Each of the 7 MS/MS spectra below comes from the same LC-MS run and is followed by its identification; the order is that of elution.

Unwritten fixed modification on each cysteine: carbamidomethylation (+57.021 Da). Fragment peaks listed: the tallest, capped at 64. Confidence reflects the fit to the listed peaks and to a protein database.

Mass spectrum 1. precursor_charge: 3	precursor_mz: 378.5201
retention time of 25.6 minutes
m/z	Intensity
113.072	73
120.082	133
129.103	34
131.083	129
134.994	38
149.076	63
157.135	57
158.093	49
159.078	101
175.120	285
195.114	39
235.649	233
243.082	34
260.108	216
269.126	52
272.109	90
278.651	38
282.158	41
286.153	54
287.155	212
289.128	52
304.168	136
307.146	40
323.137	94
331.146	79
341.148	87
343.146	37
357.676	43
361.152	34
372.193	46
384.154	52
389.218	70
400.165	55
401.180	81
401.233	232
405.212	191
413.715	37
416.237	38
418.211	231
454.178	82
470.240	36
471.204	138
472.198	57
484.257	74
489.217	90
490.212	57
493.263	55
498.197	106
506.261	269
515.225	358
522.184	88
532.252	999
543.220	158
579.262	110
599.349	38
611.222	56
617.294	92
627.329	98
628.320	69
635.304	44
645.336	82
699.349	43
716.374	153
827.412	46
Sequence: GTMQAINNER
Reliability: 0.99
Close rivals: nothing close
Mods: none; Precursor error: +7.9 ppm; Protein's organism: Homo sapiens; Observed mass: 1132.538 Da
Interpreted peaks: {"131.083": "a2", "158.093": "y1-NH3", "159.078": "b2", "175.120": "y1", "260.108": "int MQ", "272.109": "b3-H2O", "286.153": "y2-H2O", "331.146": "int MQA", "400.165": "b4-H2O", "401.180": "y3-NH3", "413.715": "y7-H2O^2", "418.211": "y3", "471.204": "b5-H2O", "489.217": "b5", "515.225": "y4-NH3", "532.252": "y4", "627.329": "y5-H2O", "645.336": "y5", "699.349": "y6-NH3", "716.374": "y6", "827.412": "y7-NH3"}

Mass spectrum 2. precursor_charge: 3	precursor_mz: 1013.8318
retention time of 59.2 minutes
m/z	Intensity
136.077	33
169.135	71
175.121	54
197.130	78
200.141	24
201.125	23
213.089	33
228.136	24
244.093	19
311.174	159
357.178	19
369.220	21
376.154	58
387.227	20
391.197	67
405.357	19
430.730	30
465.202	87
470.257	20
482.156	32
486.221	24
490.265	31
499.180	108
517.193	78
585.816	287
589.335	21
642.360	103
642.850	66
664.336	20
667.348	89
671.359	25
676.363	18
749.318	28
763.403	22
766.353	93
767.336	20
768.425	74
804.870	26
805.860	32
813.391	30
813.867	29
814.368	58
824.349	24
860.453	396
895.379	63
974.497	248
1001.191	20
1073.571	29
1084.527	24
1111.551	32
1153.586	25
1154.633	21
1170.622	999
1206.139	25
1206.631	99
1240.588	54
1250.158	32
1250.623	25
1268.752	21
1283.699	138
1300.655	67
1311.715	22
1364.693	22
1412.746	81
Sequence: ASDNEPGIEMQVENLELPVNPSSVVSER
Reliability: 0.90
Close rivals: nothing close
Mods: none; Precursor error: +7.7 ppm; Protein's organism: Homo sapiens; Observed mass: 3038.474 Da
Interpreted peaks: {"169.135": "int PV-CO", "175.121": "y1", "197.130": "int PV", "200.141": "int QV-CO", "228.136": "int QV", "244.093": "int NE", "311.174": "int PVN", "357.178": "int QVE", "391.197": "y3", "430.730": "y8^2", "486.221": "int ENLE", "490.265": "y4", "499.180": "b5-H2O", "517.193": "b5", "585.816": "y11^2", "589.335": "y5", "642.360": "y12^2", "676.363": "y6", "763.403": "y7", "766.353": "b8-H2O", "767.336": "b8-NH3", "860.453": "y8", "895.379": "b9-H2O", "974.497": "y9", "1073.571": "y10", "1153.586": "y11-NH3", "1170.622": "y11", "1283.699": "y12", "1412.746": "y13"}

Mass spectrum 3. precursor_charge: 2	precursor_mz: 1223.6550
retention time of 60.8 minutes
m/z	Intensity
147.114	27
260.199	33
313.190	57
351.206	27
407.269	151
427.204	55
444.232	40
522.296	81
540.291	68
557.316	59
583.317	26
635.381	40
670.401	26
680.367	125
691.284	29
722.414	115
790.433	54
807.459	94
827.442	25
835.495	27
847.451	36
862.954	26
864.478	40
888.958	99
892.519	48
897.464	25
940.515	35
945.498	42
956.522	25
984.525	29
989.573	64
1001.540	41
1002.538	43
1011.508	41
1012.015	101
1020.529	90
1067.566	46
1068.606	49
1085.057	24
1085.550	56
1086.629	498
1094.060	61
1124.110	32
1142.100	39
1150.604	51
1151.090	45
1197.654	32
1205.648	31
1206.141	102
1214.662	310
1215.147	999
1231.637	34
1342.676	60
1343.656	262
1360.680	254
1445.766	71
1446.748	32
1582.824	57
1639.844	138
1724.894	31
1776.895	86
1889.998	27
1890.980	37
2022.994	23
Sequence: QALMLLHGHTEEPPGLSLDFLK
Reliability: 0.99
Close rivals: nothing close
Mods: none; Precursor error: +9.3 ppm; Protein's organism: Homo sapiens; Observed mass: 2445.295 Da
Interpreted peaks: {"147.114": "y1", "260.199": "y2", "313.190": "b3", "407.269": "y3", "427.204": "b4-NH3", "444.232": "b4", "522.296": "y4", "540.291": "b5-NH3", "557.316": "b5", "583.317": "int PGLSLD", "635.381": "y5", "670.401": "b6", "722.414": "y6", "790.433": "b7-NH3", "807.459": "b7", "835.495": "y7", "847.451": "b8-NH3", "862.954": "b16^2", "864.478": "b8", "888.958": "y16^2", "892.519": "y8", "897.464": "b17-H2O^2", "945.498": "y17^2", "984.525": "b9-NH3", "989.573": "y9", "1001.540": "b9", "1002.538": "b9 13C", "1011.508": "b19-H2O^2", "1012.015": "b19-NH3^2", "1020.529": "b19^2", "1067.566": "y19^2", "1068.606": "y10-H2O", "1085.057": "b20-H2O^2", "1085.550": "b20-H2O^2 13C", "1086.629": "y10", "1094.060": "b20^2", "1124.110": "y20^2", "1142.100": "b21-NH3^2", "1150.604": "b21^2", "1197.654": "y11-H2O", "1214.662": "precursor-H2O^2", "1215.147": "precursor-NH3^2", "1231.637": "b11", "1342.676": "b12-H2O", "1343.656": "b12-NH3", "1360.680": "b12", "1445.766": "y13", "1582.824": "y14", "1639.844": "y15", "1724.894": "b16", "1776.895": "y16", "1889.998": "y17", "2022.994": "b19-NH3"}

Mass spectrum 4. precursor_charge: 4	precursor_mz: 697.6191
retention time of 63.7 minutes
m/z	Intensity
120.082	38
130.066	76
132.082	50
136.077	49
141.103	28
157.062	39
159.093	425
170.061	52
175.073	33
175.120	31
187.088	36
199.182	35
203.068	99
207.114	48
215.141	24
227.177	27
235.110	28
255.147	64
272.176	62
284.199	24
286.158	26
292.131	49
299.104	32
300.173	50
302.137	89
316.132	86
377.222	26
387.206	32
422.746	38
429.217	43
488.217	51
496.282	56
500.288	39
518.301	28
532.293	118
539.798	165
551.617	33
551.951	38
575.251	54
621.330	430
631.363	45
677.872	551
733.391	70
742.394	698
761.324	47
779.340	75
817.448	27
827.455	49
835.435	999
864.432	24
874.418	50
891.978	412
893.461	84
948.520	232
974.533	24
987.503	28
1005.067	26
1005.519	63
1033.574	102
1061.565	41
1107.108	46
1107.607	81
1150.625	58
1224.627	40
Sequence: SDVWSFGILLWEIYSFGRVPYPR
Reliability: 0.99
Close rivals: nothing close
Mods: none; Precursor error: +9.0 ppm; Protein's organism: Homo sapiens; Observed mass: 2786.447 Da
Interpreted peaks: {"120.082": "Imm-F", "136.077": "Imm-Y", "159.093": "Imm-W", "175.073": "a2", "175.120": "y1", "199.182": "int IL-CO", "203.068": "b2", "207.114": "int SF-CO", "227.177": "int IL", "235.110": "int SF", "255.147": "y2-NH3", "272.176": "y2", "284.199": "int GIL", "286.158": "int VW", "292.131": "int SFG", "300.173": "int LW", "302.137": "b3", "316.132": "int WE", "422.746": "y7^2", "429.217": "int LWE", "488.217": "b4", "496.282": "y8^2", "532.293": "y4", "539.798": "y9^2", "575.251": "b5", "621.330": "y10^2", "631.363": "y5", "677.872": "y11^2", "733.391": "y12-H2O^2", "742.394": "y12^2", "779.340": "b7", "827.455": "y7-NH3", "835.435": "y13^2", "874.418": "b8-H2O", "891.978": "y14^2", "948.520": "y15^2", "974.533": "y8-NH3", "987.503": "b9-H2O", "1005.067": "y16^2", "1005.519": "b9", "1033.574": "y17^2", "1061.565": "y9-NH3", "1107.108": "y18^2", "1107.607": "y18^2 13C", "1150.625": "y19^2", "1224.627": "y10-NH3"}

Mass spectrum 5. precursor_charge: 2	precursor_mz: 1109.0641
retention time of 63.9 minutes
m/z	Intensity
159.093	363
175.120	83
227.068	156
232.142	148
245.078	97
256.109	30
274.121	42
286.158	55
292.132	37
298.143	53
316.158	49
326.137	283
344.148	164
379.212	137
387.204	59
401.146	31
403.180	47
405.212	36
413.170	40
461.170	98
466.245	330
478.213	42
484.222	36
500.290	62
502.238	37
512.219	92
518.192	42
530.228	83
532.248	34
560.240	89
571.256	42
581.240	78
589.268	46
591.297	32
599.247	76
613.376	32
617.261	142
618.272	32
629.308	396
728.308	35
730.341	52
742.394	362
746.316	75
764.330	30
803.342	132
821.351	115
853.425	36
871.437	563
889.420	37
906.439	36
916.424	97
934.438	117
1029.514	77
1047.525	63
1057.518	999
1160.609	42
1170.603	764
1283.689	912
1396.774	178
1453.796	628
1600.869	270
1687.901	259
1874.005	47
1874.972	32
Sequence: (+42.01)-SDVWSFGILLWEIYSFGR
Reliability: 0.99
Close rivals: nothing close
Mods: acetylation on the N-terminus; Precursor error: +8.7 ppm; Protein's organism: Homo sapiens; Observed mass: 2216.114 Da
Interpreted peaks: {"159.093": "Imm-W", "175.120": "y1", "227.068": "b2-H2O", "232.142": "y2", "245.078": "b2", "256.109": "int WS-H2O", "274.121": "int WS", "286.158": "int VW", "292.132": "int SFG", "326.137": "b3-H2O", "344.148": "b3", "379.212": "y3", "466.245": "y4", "478.213": "int WSFG", "512.219": "b4-H2O", "530.228": "b4", "589.268": "a5", "599.247": "b5-H2O", "617.261": "b5", "629.308": "y5", "742.394": "y6", "746.316": "b6-H2O", "764.330": "b6", "803.342": "b7-H2O", "821.351": "b7", "853.425": "y7-H2O", "871.437": "y7", "906.439": "a8", "916.424": "b8-H2O", "934.438": "b8", "1029.514": "b9-H2O", "1047.525": "b9", "1057.518": "y8", "1160.609": "b10", "1170.603": "y9", "1283.689": "y10", "1396.774": "y11", "1453.796": "y12", "1600.869": "y13", "1687.901": "y14"}

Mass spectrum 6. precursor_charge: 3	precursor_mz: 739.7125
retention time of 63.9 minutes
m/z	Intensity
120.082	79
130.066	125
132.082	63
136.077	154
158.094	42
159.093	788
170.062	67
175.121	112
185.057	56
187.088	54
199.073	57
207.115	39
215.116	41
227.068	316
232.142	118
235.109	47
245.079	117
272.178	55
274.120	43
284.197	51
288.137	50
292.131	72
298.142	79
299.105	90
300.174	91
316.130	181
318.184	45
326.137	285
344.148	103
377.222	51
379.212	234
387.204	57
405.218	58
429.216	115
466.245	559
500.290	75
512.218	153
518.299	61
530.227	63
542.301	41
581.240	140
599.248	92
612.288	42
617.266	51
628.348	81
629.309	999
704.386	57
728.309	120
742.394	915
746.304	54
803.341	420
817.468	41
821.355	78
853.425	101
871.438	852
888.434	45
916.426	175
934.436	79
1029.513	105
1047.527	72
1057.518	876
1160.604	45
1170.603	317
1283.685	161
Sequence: (+42.01)-SDVWSFGILLWEIYSFGR
Reliability: 0.99
Close rivals: nothing close
Mods: acetylation on the N-terminus; Precursor error: +9.7 ppm; Protein's organism: Homo sapiens; Observed mass: 2216.116 Da
Interpreted peaks: {"120.082": "Imm-F", "136.077": "Imm-Y", "158.094": "y1-NH3", "159.093": "Imm-W", "175.121": "y1", "207.115": "int SF-CO", "215.116": "y2-NH3", "227.068": "b2-H2O", "232.142": "y2", "235.109": "int SF", "245.079": "b2", "272.178": "int LW-CO", "274.120": "int WS", "284.197": "int GIL", "288.137": "int WE-CO", "292.131": "int SFG", "300.174": "int LW", "316.130": "int WE", "318.184": "int FGI", "326.137": "b3-H2O", "344.148": "b3", "379.212": "y3", "405.218": "int SFGI", "429.216": "int LWE", "466.245": "y4", "512.218": "b4-H2O", "530.227": "b4", "542.301": "int LLWE", "599.248": "b5-H2O", "612.288": "y5-NH3", "617.266": "b5", "629.309": "y5", "742.394": "y6", "803.341": "b7-H2O", "821.355": "b7", "853.425": "y7-H2O", "871.438": "y7", "916.426": "b8-H2O", "934.436": "b8", "1029.513": "b9-H2O", "1047.527": "b9", "1057.518": "y8", "1160.604": "b10", "1170.603": "y9", "1283.685": "y10"}

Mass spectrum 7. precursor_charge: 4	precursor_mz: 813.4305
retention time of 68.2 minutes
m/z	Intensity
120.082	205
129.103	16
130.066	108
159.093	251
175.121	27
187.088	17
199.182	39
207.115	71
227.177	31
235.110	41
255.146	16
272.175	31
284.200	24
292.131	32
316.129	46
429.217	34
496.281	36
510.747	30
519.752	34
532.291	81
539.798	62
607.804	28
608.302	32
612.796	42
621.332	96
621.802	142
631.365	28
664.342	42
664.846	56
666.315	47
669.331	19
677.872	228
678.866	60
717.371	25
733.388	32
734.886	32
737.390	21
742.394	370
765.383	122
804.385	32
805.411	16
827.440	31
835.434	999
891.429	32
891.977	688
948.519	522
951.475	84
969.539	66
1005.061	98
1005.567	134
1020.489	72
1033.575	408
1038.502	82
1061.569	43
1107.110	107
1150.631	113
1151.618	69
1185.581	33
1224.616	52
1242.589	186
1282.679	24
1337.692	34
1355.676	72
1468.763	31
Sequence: FSTKSDVWSFGILLWEIYSFGRVPYPR
Reliability: 0.99
Close rivals: nothing close
Mods: none; Precursor error: +8.5 ppm; Protein's organism: Homo sapiens; Observed mass: 3249.693 Da
Interpreted peaks: {"120.082": "Imm-F", "159.093": "Imm-W", "175.121": "y1", "199.182": "int IL-CO", "207.115": "a2", "227.177": "int IL", "235.110": "b2", "255.146": "y2-NH3", "272.175": "y2", "284.200": "int GIL", "292.131": "int SFG", "429.217": "int LWE", "496.281": "y8^2", "510.747": "b9-H2O^2", "519.752": "b9^2", "532.291": "y4", "539.798": "y9^2", "612.796": "b11-H2O^2", "621.332": "y10^2", "621.802": "b11^2", "631.365": "y5", "666.315": "b6", "669.331": "b12-H2O^2", "677.872": "y11^2", "733.388": "y12-H2O^2", "734.886": "b13^2", "737.390": "a7", "742.394": "y12^2", "765.383": "b7", "835.434": "y13^2", "891.977": "y14^2", "948.519": "y15^2", "951.475": "b8", "1005.061": "y16^2", "1005.567": "y16^2 13C", "1020.489": "b9-H2O", "1033.575": "y17^2", "1038.502": "b9", "1061.569": "y9-NH3", "1107.110": "y18^2", "1150.631": "y19^2", "1185.581": "b10", "1224.616": "y10-NH3", "1242.589": "b11", "1355.676": "b12", "1468.763": "b13"}

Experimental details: Organism: Homo sapiens. Proteins were subjected to digestion with trypsin. Fragmented using HCD.